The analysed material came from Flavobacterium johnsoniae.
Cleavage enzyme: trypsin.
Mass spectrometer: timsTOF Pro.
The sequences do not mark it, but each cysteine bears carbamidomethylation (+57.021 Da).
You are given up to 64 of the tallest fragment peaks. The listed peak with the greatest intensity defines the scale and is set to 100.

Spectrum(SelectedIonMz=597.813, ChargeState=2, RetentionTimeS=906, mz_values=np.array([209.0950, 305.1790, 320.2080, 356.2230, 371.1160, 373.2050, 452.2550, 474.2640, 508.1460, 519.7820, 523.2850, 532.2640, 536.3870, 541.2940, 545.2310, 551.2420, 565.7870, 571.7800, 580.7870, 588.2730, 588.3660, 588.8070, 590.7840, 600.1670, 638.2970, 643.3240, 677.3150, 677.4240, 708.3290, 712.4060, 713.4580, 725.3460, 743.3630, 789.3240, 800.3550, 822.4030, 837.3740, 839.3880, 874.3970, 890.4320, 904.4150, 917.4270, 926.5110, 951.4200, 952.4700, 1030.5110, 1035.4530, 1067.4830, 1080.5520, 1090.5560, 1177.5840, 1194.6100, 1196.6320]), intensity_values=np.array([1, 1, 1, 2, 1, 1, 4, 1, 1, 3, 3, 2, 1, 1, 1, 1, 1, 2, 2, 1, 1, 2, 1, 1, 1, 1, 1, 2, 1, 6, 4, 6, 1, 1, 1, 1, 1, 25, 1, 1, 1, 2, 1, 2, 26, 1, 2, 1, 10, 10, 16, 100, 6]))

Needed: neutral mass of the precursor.
1193.611 Da, where the mass equals 2 times (m/z − 1.00728).

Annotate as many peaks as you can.
305.1790 = y3, 452.2550 = y4, 523.2850 = y5, 725.3460 = y7, 839.3880 = y8, 952.4700 = y9, 1080.5520 = y10, 356.2230 = b3, 743.3630 = b7, 890.4320 = b8, 708.3290 = y7-NH3, 532.2640 = y10-NH3++, 1030.5110 = b10-H2O, 588.8070 = p-H2O++, 1194.6100 = p

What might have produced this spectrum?
NKINSDAFSAK
Reliability: 99%
Also possible: none

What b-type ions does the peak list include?
b3, b7 and b8.

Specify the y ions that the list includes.
y3, y4, y5, y7, y8, y9 and y10.

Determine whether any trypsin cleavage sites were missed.
1, C-terminal to K2.

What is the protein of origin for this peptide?
Putative auto-transporter adhesin, head GIN domain (SAMN05444388_115106, A0A1M5V383), residues 125 to 135.